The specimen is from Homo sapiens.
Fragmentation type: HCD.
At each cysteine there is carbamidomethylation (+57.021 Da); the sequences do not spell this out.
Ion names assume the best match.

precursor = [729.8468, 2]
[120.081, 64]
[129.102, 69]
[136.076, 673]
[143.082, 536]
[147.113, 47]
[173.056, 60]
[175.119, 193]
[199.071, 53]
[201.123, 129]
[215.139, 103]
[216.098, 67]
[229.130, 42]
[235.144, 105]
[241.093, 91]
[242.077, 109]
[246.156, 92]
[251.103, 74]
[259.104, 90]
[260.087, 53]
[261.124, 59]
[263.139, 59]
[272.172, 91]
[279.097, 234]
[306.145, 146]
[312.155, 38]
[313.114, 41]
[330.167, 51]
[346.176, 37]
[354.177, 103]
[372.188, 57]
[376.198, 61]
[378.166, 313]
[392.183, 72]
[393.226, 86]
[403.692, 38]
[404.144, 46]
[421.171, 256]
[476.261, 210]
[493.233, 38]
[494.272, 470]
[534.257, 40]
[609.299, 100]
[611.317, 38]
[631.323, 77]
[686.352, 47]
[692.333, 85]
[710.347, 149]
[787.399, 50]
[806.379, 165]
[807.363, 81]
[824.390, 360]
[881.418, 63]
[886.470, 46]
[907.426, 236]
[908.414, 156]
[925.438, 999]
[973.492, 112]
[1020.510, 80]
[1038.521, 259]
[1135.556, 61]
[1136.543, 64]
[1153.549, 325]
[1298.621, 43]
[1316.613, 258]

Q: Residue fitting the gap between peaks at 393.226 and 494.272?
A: The match is threonine (T): gap 101.046, residue mass 101.048.

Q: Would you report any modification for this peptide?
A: Yes, the peptide carries carbamylation on the N-terminus.

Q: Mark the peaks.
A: 120.081 -> imm. F; 136.076 -> imm. Y; 143.082 -> b1; 175.119 -> y1; 215.139 -> int. IT; 216.098 -> int. TN; 229.130 -> y2-NH3; 246.156 -> y2; 251.103 -> int. YD-CO; 279.097 -> int. YD; 306.145 -> b2; 312.155 -> int. DIT-H2O; 330.167 -> int. DIT; 376.198 -> y3-NH3; 392.183 -> int. YDI; 393.226 -> y3; 403.692 -> y7-H2O++; 421.171 -> b3; 476.261 -> y4-H2O; 493.233 -> int. YDIT; 494.272 -> y4; 534.257 -> b4; 609.299 -> y5; 692.333 -> y6-H2O; 710.347 -> y6; 806.379 -> y7-H2O; 807.363 -> y7-NH3; 824.390 -> y7; 907.426 -> y8-H2O; 908.414 -> y8-NH3; 925.438 -> y8; 1020.510 -> y9-H2O; 1038.521 -> y9; 1153.549 -> y10; 1316.613 -> y11

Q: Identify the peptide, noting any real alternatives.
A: [+43.0058]-VYDITNTDTFAR (very high)

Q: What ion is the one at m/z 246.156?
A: The signal at m/z 246.156 corresponds to y2, namely the last 2 residues (AR), charge 1+.

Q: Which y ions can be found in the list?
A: y1, y2, y3, y4, y5, y6, y7, y8, y9, y10 and y11.

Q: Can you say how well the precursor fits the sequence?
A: Using the theoretical m/z of 729.8466, one obtains an error of +0.3 ppm.